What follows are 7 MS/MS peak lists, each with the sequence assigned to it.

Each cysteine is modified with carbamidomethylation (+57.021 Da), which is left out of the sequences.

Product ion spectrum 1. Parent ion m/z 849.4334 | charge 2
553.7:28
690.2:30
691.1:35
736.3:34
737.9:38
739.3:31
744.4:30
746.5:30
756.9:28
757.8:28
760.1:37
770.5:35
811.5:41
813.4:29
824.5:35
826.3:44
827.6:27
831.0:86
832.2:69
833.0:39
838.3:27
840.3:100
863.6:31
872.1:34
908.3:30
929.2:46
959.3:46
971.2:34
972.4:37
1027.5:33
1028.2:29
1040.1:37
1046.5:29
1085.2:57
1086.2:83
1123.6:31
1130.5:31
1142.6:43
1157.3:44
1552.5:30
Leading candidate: LIEDAAGGMTVAQFFK, highly likely
PTMs: none
Formula: C77H120N18O23S
Stretches of unproven order: E3-A6, M9-T10, V11-K16
What each peak is: 736.3: y14^2+ | 739.3: y6 | 959.3: b10 | 971.2: y8 | 1085.2: y10

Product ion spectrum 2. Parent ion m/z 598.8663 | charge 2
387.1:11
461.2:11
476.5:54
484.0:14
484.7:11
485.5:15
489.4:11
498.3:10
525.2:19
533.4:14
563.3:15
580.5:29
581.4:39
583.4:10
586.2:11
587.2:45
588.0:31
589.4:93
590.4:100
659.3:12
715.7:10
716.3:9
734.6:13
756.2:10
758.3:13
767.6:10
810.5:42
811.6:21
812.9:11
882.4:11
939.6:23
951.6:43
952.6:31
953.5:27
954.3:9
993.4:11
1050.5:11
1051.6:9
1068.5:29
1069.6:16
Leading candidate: KEEPGLLLLGK, almost certain
PTMs: none
Formula: C55H97N13O16
Stretches of unproven order: P4-G10
What each peak is: 387.1: b3 | 589.4: p-H2O^2+ | 810.5: y8 | 811.6: y8 iso1 | 939.6: y9 | 1050.5: b10 | 1051.6: b10 iso1 | 1068.5: y10 | 1069.6: y10 iso1

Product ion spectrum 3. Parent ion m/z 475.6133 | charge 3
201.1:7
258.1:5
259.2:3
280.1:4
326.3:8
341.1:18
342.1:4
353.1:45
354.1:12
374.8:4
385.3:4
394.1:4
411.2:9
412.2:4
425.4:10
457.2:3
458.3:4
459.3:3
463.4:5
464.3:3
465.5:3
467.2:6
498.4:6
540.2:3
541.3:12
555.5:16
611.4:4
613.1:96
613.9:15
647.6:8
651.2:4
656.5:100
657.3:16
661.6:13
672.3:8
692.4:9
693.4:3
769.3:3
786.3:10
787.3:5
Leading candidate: ISDFITHILLPR, almost certain
PTMs: none
Formula: C67H109N17O17
Stretches of unproven order: L10-R12
What each peak is: 201.1: b2 | 374.8: y6^2+ | 385.3: y3 | 425.4: y7^2+ | 463.4: b4 | 498.4: y4 | 555.5: y9^2+ | 611.4: y5 | 613.1: y10^2+ | 647.6: y11-H2O^2+ | 656.5: y11^2+

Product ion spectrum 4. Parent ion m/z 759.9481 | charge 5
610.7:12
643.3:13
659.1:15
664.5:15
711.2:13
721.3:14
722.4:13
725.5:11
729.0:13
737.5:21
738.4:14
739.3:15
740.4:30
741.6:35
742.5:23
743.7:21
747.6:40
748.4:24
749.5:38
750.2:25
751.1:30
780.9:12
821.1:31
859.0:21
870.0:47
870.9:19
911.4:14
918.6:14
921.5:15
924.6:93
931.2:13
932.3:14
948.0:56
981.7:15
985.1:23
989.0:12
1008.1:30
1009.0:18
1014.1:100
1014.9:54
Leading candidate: HGYNNGNPTAYFNNAGQAWNHDFFWESIKPGGGK, highly likely
PTMs: none
Formula: C173H231N49O50
Stretches of unproven order: H1-G6, P8-T9, A10-Y11, N13-K34
What each peak is: 643.3: b6 | 821.1: y22^3+ | 870.0: y23^3+ | 948.0: y25^3+ | 1014.1: y27^3+

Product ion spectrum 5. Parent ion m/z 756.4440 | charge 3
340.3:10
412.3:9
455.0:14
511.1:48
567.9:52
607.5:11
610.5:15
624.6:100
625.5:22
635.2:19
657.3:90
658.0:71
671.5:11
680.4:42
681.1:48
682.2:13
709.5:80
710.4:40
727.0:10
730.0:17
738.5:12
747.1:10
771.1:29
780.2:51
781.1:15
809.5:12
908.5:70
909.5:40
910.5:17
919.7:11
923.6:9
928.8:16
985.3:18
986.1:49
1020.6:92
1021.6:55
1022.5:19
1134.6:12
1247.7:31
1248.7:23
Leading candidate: M[+15.9949]PVRPIVVPELPTLPSIPAPK, highly likely
PTMs: oxidation on M1
Formula: C106H179N25O27S
Stretches of unproven order: M1-V7, P9-E10, T13-L14, P15-I17, P18-K21
What each peak is: 412.3: y4 | 455.0: b8^2+ | 511.1: y10^2+ | 624.6: b11^2+ | 671.5: y13-H2O^2+ | 680.4: y13^2+ | 709.5: y7 | 730.0: y14^2+ | 771.1: b14-H2O^2+ or y15-NH3^2+ | 780.2: b14^2+ | 809.5: b7 | 908.5: b8 | 909.5: b8 iso1 | 919.7: b17-H2O^2+ | 923.6: y9 | 928.8: b17^2+ | 1020.6: y10 | 1021.6: y10 iso1 | 1134.6: b10 | 1247.7: b11 | 1248.7: b11 iso1

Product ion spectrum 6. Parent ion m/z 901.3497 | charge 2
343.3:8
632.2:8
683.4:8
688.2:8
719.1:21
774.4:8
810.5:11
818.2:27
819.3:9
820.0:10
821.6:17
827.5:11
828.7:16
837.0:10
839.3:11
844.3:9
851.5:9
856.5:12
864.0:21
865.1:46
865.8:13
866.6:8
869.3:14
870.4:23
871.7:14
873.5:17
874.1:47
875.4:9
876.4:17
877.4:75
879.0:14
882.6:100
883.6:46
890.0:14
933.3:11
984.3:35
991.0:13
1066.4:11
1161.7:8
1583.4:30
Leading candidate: GDSQDESVDTTM[+15.9949]ETAEA, highly likely
PTMs: oxidation on M12
Formula: C68H108N18O37S
Stretches of unproven order: G1-E6, T10-A15, E16-A17
What each peak is: 632.2: b6 | 719.1: b7 | 818.2: b8 | 819.3: b8 iso1 | 869.3: y8 | 933.3: b9 | 984.3: y9 | 1583.4: b15

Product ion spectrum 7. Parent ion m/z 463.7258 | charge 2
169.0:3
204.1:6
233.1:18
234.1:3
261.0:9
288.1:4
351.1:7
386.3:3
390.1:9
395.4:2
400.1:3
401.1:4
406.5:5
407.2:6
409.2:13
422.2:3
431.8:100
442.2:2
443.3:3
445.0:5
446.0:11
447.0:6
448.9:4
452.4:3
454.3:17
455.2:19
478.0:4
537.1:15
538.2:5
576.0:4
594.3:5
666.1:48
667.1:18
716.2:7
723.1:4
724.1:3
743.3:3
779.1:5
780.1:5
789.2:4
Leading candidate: M[+15.9949]IEWFGK, almost certain
PTMs: oxidation on M1
Formula: C44H63N9O11S
Stretches of unproven order: none
What each peak is: 204.1: y2 | 233.1: a2 | 261.0: b2 | 351.1: y3 | 390.1: b3 | 454.3: p-H2O^2+ | 537.1: y4 | 538.2: y4 iso1 | 576.0: b4 | 666.1: y5 | 667.1: y5 iso1 | 723.1: b5 | 779.1: y6 | 780.1: b6

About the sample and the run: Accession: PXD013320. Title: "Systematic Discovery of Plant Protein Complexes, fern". The origin of the sample is Ceratopteris richardii. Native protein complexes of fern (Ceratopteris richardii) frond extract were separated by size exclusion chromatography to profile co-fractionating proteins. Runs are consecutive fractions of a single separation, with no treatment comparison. The digestion used trypsin. Spectrometer: Orbitrap Fusion. Expect fragment mass errors of up to 0.5 m/z.